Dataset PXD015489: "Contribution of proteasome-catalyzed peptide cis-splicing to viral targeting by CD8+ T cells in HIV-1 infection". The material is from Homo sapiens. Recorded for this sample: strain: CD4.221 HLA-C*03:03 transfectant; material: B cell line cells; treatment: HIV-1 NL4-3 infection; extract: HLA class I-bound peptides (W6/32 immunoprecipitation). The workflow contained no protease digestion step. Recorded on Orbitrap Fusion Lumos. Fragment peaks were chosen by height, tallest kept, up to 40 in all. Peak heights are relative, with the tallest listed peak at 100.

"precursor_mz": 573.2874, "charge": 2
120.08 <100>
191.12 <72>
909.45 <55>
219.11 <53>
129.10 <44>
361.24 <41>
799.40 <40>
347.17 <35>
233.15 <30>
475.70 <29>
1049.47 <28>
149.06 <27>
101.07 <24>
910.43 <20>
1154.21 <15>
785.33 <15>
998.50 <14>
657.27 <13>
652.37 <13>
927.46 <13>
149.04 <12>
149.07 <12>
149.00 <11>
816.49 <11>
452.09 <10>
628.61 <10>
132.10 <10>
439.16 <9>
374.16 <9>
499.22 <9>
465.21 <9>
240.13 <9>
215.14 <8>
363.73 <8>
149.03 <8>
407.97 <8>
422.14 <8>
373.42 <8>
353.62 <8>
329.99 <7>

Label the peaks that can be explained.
{"132.10": "y1 +L", "233.15": "y2 +T", "361.24": "y3 +K", "652.37": "y5 +YQ", "799.40": "y6 +M[Oxidation]", "927.46": "y7 +Q", "998.50": "y8 +A", "219.11": "b2 +FA", "347.17": "b3 +Q", "657.27": "b5 +M[Oxidation]Y", "785.33": "b6 +Q", "215.14": "y2-H2O", "909.45": "y7-H2O", "910.43": "y7-NH3", "499.22": "b8-NH3++", "191.12": "a2", "439.16": "QM[Oxidation]Y internal", "101.07": "imm. Q", "120.08": "imm. F"}

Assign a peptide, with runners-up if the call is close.
FAQM[Oxidation]YQKTL
Assignment confidence: 99%